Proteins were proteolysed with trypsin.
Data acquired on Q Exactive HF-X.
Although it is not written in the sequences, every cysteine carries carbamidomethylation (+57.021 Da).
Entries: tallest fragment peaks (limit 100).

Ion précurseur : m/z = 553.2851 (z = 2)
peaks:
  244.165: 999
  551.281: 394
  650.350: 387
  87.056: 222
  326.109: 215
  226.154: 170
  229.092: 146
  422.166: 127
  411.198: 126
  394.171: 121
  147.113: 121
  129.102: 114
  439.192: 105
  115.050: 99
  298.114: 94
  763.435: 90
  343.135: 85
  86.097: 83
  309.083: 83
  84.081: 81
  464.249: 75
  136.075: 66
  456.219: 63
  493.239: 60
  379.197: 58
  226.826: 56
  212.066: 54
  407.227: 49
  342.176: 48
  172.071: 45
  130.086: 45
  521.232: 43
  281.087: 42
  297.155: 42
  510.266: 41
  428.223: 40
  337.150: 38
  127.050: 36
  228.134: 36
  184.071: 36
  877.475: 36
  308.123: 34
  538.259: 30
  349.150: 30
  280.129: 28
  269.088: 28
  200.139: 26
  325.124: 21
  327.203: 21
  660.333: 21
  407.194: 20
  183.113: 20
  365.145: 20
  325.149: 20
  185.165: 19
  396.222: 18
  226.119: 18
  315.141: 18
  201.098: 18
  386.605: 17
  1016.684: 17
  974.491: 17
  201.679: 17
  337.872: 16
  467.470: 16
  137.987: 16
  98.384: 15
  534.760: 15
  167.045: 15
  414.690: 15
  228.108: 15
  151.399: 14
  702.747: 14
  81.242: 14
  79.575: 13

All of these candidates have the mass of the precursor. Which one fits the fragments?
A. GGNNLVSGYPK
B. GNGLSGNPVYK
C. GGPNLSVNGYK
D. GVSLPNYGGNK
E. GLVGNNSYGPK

It's A: GGNNLVSGYPK. Ion types: b and y; matched: 12 for A, 5 for B, 2 for C, 2 for D and 5 for E.

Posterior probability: 0.99
Annotated peaks: imm K-NH3 84.081, imm L/I 86.097, a2 87.056, b2 115.050, y1-H2O 129.102, y1-NH3 130.086, imm Y 136.075, y1 147.113, internal GN 172.071, internal NL-CO 200.139, a3 201.098, b3-NH3 212.066, y2-H2O 226.154, internal NL 228.134, b3 229.092, y2 244.165, internal SGY 308.123, a4 315.141, b4-H2O 325.124, b4-NH3 326.109, internal NLV 327.203, internal NNL 342.176, b4 343.135, internal VSGY 407.194, y3 407.227, a5 428.223, b5-NH3 439.192, b5 456.219, y4 464.249, b6-NH3 538.259, y5 551.281, y6 650.350, y7 763.435, y8 877.475, y9-NH3 974.491